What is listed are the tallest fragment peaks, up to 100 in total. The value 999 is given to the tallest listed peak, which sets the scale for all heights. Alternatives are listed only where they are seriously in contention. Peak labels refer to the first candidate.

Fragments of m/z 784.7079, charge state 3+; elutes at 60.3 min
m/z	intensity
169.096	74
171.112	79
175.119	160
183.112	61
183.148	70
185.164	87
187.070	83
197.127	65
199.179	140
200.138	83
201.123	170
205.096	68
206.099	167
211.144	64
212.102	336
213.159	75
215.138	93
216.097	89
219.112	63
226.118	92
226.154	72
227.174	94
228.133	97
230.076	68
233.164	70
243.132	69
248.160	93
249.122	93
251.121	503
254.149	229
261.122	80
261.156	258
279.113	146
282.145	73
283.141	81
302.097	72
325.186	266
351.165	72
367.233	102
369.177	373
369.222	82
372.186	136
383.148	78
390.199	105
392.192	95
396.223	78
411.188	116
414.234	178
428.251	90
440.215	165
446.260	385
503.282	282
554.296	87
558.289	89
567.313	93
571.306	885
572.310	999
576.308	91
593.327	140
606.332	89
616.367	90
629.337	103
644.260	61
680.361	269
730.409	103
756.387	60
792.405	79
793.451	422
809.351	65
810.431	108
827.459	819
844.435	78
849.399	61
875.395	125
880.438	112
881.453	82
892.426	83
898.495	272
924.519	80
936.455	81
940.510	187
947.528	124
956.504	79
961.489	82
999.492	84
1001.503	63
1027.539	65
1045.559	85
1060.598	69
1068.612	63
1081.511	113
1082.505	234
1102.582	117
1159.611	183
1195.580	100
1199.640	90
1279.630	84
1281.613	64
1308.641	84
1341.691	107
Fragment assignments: y2 (261.156), y3 (390.199), y4 (503.282), y5 (616.367), y6 (730.409), y7 (827.459), y7 2+ (414.234), y8 (898.495), y9 (1045.559), y10 (1102.582), y11 (1159.611), b3 (392.192), b8 (892.426), y3-H2O (372.186), y7-NH3 (810.431), y9-H2O (1027.539), y11-H2O 2+ (571.306), b8-NH3 (875.395), internal-APN (283.141), internal-GDE (302.097), internal-PNI (325.186), internal-APNI (396.223), internal-PNILE (567.313)
Peptide candidates:
- YGK[Carbamyl]DATNVGDEGGFAPNILENK - 0.85
Modifications: carbamylation on K3
Formula: C101H154N28O37
Calculated monoisotopic mass: 2351.1030 Da
Precursor mass error: -0.5 ppm
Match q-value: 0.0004
From protein: Alpha-enolase (ENO1, P06733)
Observed mass: 2351.102 Da
Order not shown by the fragments: Y1-K3, D4-V8, G9-E11, N21-K22

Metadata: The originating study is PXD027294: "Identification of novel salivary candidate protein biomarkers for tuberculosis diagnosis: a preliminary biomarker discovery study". The sample analysed here came from Homo sapiens. Sample conditions: material: saliva. Protease for the digest: trypsin. The measurements used Q Exactive as the mass spectrometer and HCD for fragmentation.